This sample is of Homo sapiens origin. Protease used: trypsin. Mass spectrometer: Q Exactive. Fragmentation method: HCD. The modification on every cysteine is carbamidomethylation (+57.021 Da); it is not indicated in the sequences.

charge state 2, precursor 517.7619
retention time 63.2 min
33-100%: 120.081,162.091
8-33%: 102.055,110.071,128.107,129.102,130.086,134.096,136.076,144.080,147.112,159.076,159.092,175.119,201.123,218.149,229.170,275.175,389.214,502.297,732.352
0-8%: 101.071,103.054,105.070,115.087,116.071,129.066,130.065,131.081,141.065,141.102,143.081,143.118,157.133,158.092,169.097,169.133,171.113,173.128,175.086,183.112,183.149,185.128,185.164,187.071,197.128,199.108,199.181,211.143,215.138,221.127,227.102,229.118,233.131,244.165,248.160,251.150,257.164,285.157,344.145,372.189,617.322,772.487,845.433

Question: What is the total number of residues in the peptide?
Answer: The peptide is 9 residues long.

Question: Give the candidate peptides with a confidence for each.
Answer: [+42.0106]-FLDDLGNAK
Confidence: 0.90

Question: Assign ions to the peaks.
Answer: F immonium at 120.081; y(1)-H2O at 129.102; y(1)-NH3 at 130.086; int LG-CO at 143.118; y(1) at 147.112; a(1) at 162.091; int LG at 171.113; y(2)-NH3 at 201.123; y(2) at 218.149; int LD at 229.118; a(2) at 275.175; b(2)-H2O at 285.157; int LDD at 344.145; y(4)-NH3 at 372.189; y(4) at 389.214; y(5) at 502.297; y(6) at 617.322; y(7) at 732.352; y(8) at 845.433

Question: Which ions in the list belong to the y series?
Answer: y1, y2, y4, y5, y6, y7 and y8.

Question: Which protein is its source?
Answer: BAG family molecular chaperone regulator 2 (BAG2, O95816), residues 124 to 132.